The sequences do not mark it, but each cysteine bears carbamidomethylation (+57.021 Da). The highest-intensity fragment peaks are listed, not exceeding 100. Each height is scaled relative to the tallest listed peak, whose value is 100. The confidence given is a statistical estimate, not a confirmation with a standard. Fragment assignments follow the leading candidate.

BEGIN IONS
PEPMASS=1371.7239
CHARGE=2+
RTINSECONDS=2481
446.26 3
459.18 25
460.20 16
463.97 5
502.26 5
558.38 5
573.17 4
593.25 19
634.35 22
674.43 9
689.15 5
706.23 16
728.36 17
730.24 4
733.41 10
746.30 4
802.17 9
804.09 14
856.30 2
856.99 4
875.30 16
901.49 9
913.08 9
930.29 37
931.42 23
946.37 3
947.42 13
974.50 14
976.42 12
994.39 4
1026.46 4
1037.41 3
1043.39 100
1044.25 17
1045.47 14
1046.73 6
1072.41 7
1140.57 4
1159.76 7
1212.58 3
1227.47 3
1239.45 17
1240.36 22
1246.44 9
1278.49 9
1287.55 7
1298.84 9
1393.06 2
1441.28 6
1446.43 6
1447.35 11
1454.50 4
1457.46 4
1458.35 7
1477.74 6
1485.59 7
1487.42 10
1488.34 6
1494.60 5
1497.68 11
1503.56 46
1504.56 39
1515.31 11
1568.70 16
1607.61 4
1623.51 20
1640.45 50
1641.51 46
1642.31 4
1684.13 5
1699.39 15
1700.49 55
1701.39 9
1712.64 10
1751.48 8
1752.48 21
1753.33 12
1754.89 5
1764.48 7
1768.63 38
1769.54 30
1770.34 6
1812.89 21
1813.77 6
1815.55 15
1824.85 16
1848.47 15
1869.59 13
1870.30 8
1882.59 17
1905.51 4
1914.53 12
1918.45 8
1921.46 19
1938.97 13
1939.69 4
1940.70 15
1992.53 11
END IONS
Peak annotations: 802.17 y7, 856.30 y8-NH3, 930.29 y9, 931.42 y9 iso1, 946.37 a9, 974.50 b9, 1026.46 y10-NH3, 1043.39 y10, 1044.25 y10 iso1, 1140.57 y11-H2O, 1239.45 b11, 1278.49 b12-H2O, 1446.43 y13, 1485.59 y14-H2O, 1503.56 y14, 1504.56 y14 iso1, 1623.51 y15-NH3, 1640.45 y15, 1641.51 y15 iso1, 1768.63 y16, 1769.54 y16 iso1, 1869.59 b17, 1940.70 b18
Top candidate: FVPYLIAGIQHGCQDIGAQSLSVLR
Confidence in the match: probable
Next best: none
PTMs: only the fixed ones
Calculated monoisotopic mass: 2741.4323 Da
Mass error: +0.3 ppm
Explained intensity: 42%
Source protein: Inosine-5'-monophosphate dehydrogenase 1 (Impdh1, P50096)
Residues: 456-480
Organism: Mus musculus
Neutral mass: 2741.433 Da
Order taken from the database: F1-I9, C13-D15, Q19-R25

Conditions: The material is from Mus musculus. Enzyme used for proteolysis: trypsin. Instrument for these spectra: LTQ Orbitrap Velos. Fragment tolerance: 0.5 m/z.